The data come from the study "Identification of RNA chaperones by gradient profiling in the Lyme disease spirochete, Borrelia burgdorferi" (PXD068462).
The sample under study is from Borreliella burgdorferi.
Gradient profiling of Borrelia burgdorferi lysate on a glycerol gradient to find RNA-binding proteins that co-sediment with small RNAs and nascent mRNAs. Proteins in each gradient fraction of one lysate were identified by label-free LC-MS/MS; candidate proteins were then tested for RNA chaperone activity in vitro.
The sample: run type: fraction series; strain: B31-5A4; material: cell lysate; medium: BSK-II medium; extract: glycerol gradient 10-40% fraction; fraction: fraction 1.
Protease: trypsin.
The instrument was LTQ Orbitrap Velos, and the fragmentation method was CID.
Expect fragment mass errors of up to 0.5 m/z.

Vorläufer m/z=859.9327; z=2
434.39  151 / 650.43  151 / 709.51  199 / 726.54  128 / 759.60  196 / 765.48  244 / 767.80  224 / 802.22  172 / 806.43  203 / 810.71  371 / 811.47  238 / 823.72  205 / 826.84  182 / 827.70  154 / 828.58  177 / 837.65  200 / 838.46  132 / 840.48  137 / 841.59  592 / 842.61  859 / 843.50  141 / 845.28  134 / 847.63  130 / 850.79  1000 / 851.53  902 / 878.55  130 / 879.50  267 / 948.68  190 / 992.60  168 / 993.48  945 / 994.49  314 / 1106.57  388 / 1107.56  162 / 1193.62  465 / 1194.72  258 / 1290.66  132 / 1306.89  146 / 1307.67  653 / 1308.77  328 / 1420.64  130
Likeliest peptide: LANINSLNNN(deam)SESLSK (prob. 0.75); LANINSLNN(deam)NSESLSK (prob. 0.10); LANINSLN(deam)NNSESLSK (prob. 0.10)
The peaks do not settle the modification site.
Protein: Outer membrane protein (BB_0796, O51736) | Location: 112-127 | Taxon: Borreliella burgdorferi | Observed mass: 1717.851 Da
Interpreted peaks (best match):
m/z 434.39: y4
m/z 650.43: y6
m/z 709.51: b7-NH3
m/z 726.54: b7
m/z 765.48: y7
m/z 840.48: b8
m/z 850.79: precursor-H2O²⁺
m/z 879.50: y8
m/z 993.48: y9
m/z 994.49: y9+i
m/z 1106.57: y10
m/z 1107.56: y10+i
m/z 1193.62: y11
m/z 1194.72: y11+i
m/z 1290.66: y12-NH3
m/z 1307.67: y12
m/z 1308.77: y12+i
m/z 1420.64: y13